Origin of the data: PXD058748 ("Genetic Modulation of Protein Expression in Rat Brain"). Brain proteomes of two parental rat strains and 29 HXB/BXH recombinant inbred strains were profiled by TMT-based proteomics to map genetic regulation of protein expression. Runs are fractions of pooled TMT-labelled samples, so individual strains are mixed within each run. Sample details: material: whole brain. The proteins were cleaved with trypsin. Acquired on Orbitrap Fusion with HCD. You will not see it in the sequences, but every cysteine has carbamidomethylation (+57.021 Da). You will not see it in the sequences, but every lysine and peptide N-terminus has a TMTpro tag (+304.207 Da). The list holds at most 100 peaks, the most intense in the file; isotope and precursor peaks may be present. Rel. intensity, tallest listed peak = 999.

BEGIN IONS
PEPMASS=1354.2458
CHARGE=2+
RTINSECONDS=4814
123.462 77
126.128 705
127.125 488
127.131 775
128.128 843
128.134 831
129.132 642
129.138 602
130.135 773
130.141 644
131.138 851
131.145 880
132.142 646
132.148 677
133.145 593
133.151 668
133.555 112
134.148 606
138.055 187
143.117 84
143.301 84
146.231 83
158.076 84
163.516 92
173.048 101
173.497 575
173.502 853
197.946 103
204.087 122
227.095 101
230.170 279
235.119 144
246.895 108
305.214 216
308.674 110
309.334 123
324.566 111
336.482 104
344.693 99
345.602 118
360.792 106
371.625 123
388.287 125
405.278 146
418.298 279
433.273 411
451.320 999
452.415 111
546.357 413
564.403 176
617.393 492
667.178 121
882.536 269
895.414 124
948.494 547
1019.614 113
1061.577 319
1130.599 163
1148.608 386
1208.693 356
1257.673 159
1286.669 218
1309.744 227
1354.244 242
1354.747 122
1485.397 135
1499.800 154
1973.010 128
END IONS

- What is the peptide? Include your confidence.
  QLASEDISHITPTQGFNIK
Estimated probability: 99%
Alternatives: none

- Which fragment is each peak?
  126.128 is tag reporter, 127.125 is tag reporter, 127.131 is tag reporter, 128.128 is tag reporter, 128.134 is tag reporter, 129.132 is tag reporter, 129.138 is tag reporter, 130.135 is tag reporter, 130.141 is tag reporter, 131.138 is tag reporter, 131.145 is tag reporter, 132.142 is tag reporter, 132.148 is tag reporter, 133.145 is tag reporter, 133.151 is tag reporter, 134.148 is tag reporter, 305.214 is whole tag, 405.278 is a1, 433.273 is b1, 451.320 is y1, 546.357 is b2, 564.403 is y2, 617.393 is b3, 882.536 is y5, 948.494 is b6, 1061.577 is b7, 1130.599 is b8-H2O, 1148.608 is b8, 1208.693 is y8, 1309.744 is y9, 1354.244 is p++, 1354.747 is p++ 13C, 1499.800 is b11